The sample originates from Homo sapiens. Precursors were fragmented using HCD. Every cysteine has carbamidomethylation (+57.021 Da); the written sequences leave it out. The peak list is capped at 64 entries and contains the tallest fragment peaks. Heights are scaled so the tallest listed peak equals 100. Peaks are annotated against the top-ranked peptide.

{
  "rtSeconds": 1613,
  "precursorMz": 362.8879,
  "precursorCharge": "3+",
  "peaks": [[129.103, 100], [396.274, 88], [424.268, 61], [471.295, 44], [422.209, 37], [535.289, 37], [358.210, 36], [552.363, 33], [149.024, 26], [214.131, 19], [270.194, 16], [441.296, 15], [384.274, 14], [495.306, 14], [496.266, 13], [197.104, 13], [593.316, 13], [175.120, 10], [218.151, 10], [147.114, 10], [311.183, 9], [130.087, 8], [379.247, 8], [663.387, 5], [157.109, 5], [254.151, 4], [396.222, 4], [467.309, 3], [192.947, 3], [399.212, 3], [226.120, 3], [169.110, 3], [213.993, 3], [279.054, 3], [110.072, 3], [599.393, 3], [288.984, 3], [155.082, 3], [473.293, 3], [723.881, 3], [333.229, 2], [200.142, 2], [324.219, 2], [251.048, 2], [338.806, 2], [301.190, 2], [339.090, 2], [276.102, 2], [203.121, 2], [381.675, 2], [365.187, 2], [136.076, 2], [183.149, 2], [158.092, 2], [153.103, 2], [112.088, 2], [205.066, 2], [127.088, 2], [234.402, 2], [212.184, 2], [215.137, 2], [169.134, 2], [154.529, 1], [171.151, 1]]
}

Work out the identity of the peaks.
129.103 -> y1-H2O; 396.274 -> a4; 424.268 -> b4; 471.295 -> y5-CH4SO; 422.209 -> y4; 535.289 -> y5; 358.210 -> y4-CH4SO; 552.363 -> b5; 214.131 -> b2; 197.104 -> b2-NH3; 218.151 -> y2; 147.114 -> y1; 311.183 -> b3; 130.087 -> y1-NH3; 663.387 -> y6; 599.393 -> y6-CH4SO; 333.229 -> b6^2; 200.142 -> y2-H2O; 324.219 -> b6-H2O^2; 301.190 -> y3-CH4SO; 276.102 -> GM(+15.99)A internal; 365.187 -> y3; 112.088 -> immonium R-NH3

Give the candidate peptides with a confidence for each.
RGPIKLGM(+15.99)AK (almost certain)

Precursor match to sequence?
Theory gives m/z 362.8866; the error is then +3.6 ppm.

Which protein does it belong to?
Cytoplasmic dynein 1 intermediate chain 2 (DYNC1I2, Q13409), residues 133 to 142.

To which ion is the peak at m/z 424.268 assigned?
The peak at m/z 424.268 is b4: the first 4 residues (RGPI), charge 1+.